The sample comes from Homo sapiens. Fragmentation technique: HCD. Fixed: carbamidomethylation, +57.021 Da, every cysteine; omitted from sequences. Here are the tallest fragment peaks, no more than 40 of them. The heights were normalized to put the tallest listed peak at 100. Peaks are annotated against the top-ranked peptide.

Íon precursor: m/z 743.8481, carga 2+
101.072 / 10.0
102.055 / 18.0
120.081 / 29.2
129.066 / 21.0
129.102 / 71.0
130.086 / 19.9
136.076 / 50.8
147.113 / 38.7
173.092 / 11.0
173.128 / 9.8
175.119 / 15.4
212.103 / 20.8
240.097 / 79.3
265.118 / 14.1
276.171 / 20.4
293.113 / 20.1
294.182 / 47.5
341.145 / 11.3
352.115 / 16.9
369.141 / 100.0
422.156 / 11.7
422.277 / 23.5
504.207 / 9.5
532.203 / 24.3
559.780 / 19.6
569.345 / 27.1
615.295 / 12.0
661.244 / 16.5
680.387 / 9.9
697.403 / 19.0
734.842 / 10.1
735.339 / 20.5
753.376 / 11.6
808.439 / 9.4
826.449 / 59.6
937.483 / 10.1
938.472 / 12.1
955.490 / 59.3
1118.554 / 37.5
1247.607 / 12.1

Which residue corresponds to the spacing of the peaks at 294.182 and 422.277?
For a gap of 128.095, the match is lysine (K), with residue mass 128.095.

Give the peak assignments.
y1 +K (147.113); y2 +F (294.182); y3 +K (422.277); y4 +F (569.345); y5 +Q (697.403); y6 +E (826.449); y7 +E (955.490); y8 +Y (1118.554); y8^2+ (559.780); y9 +E (1247.607); b2 +(-17.03)-QQ (240.097); b3 +E (369.141); b4 +Y (532.203); b5 +E (661.244); y1-H2O (129.102); y1-NH3 (130.086); y2-H2O (276.171); y6-H2O (808.439); y7-H2O (937.483); y9-H2O^2+ (615.295); b3-NH3 (352.115); a2 (212.103); a3 (341.145); a4 (504.207); prec-H2O^2+ (734.842); prec-NH3^2+ (735.339); internal EY-CO (265.118); internal EY (293.113); internal EYE (422.156); imm Q (101.072); imm E (102.055); imm F (120.081); imm Y (136.076)

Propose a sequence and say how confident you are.
(-17.03)-QQEYEEQFKFK
How sure: 99%
Other possibilities: none

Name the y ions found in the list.
y1, y2, y3, y4, y5, y6, y7, y8 and y9.

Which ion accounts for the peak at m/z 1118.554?
The ion at m/z 1118.554 is y8, corresponding to the last 8 residues (YEEQFKFK), charge 1+.

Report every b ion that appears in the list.
b2, b3, b4 and b5.